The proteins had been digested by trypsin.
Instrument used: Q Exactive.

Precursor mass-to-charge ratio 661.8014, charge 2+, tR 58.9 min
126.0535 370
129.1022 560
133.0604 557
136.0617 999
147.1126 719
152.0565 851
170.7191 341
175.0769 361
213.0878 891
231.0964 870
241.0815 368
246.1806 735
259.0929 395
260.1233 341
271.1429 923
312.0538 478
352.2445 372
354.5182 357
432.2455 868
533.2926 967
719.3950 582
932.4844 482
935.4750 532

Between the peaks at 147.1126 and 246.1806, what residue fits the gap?
A residue mass of 99.0684, that of valine (V), matches the observed gap of 99.0680.

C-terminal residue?
Lysine, i.e. K.

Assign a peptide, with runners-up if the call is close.
EEETDSVTGEVK
Confidence in the match: 99%
Other contenders: nothing close

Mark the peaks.
129.1022 is y1-H2O, 147.1126 is y1, 231.0964 is a2, 241.0815 is b2-H2O, 246.1806 is y2, 259.0929 is b2, 432.2455 is y4, 533.2926 is y5, 719.3950 is y7, 935.4750 is y9

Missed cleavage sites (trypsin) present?
None were missed.

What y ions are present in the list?
y1, y2, y4, y5, y7 and y9.